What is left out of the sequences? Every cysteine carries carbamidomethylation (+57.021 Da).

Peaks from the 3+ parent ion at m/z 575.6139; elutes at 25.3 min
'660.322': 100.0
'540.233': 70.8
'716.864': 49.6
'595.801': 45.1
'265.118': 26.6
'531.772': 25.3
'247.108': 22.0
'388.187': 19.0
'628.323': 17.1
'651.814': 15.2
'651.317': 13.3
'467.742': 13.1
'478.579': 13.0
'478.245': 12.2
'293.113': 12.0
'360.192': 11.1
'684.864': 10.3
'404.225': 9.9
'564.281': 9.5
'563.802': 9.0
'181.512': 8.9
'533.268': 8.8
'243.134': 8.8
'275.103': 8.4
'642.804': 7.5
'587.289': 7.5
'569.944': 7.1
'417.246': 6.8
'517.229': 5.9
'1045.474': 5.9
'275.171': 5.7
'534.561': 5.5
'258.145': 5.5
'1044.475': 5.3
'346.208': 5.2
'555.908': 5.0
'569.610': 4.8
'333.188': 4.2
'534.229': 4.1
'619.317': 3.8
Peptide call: EYIEQQRDVM(+15.99)AAQK (prob. 99%)
Modified residues: oxidation on M10
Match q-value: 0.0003
From protein: Uncharacterized protein (CHLRE_09g387912v5, A0A2K3DDV8)
Residues: 141-154
Protein's organism: Chlamydomonas reinhardtii
Precursor neutral mass: 1723.820 Da
Stretches of unproven order: E1-Y2, R7-V9, Q13-K14
Annotation:
- y11 2+, 660.322
- y12 2+, 716.864
- y10 2+, 595.801
- a2, 265.118
- y9 2+, 531.772
- b3-H2O, 388.187
- y11-CH4SO 2+, 628.323
- y11-NH3 2+, 651.814
- y11-H2O 2+, 651.317
- y8 2+, 467.742
- y12 3+ isotope, 478.579
- y12 3+, 478.245
- b2, 293.113
- y12-CH4SO 2+, 684.864
- y5, 564.281
- y10-CH4SO 2+, 563.802
- internal-IE, 243.134
- b2-H2O, 275.103
- y10-NH3 2+, 587.289
- precursor-NH3 3+, 569.944
- y4, 417.246
- b4-H2O, 517.229
- b8-H2O isotope, 1045.474
- y2, 275.171
- y2-NH3, 258.145
- b8-H2O, 1044.475
- y3, 346.208
- precursor-H2O 3+, 569.610

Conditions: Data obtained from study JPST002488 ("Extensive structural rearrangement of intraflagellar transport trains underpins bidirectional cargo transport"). The sample originates from Chlamydomonas reinhardtii. Experimental condition: strain: CC-4422 (dhc1b-3, mt+); genotype: dhc1b-3 temperature-sensitive dynein-2 heavy chain mutant; material: cilia; treatment: 34 °C for 10 hours, in situ DSSO cross-linking; medium: Tris-acetate-phosphate (TAP); extract: DSSO cross-linked peptides, size exclusion chromatography fraction; fraction: SEC B12. enzyme=trypsin. The instrument used was Orbitrap Eclipse.